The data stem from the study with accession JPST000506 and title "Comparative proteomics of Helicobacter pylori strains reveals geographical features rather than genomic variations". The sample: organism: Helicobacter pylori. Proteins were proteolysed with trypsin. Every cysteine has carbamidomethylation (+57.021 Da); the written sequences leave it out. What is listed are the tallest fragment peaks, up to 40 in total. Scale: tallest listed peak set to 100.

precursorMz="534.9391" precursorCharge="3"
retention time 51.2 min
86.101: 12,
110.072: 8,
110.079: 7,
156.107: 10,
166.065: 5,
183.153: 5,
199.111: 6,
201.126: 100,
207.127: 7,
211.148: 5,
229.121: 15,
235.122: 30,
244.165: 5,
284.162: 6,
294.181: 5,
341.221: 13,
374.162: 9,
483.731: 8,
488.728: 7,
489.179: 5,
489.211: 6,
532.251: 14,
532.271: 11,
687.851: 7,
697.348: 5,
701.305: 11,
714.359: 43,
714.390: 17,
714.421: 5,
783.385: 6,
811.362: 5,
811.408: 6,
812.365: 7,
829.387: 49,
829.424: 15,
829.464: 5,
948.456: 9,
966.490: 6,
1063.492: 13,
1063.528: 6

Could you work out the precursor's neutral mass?
With 1.00728 as the proton mass, (m/z − 1.00728) × 3 = 1601.795 Da.

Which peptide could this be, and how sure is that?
{"DITPLPHN(+0.98)GCRPPK": "99%"}

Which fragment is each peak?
{"244.165": "y2", "341.221": "y3", "714.359": "y6", "829.387": "y7", "483.731": "y8^2", "1063.492": "y9", "532.251": "y9^2", "687.851": "y12^2", "229.121": "b2", "697.348": "y6-NH3", "812.365": "y7-NH3", "201.126": "a2", "374.162": "int(GCR)", "110.072": "imm H"}

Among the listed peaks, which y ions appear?
y2, y3, y6, y7, y8, y9 and y12.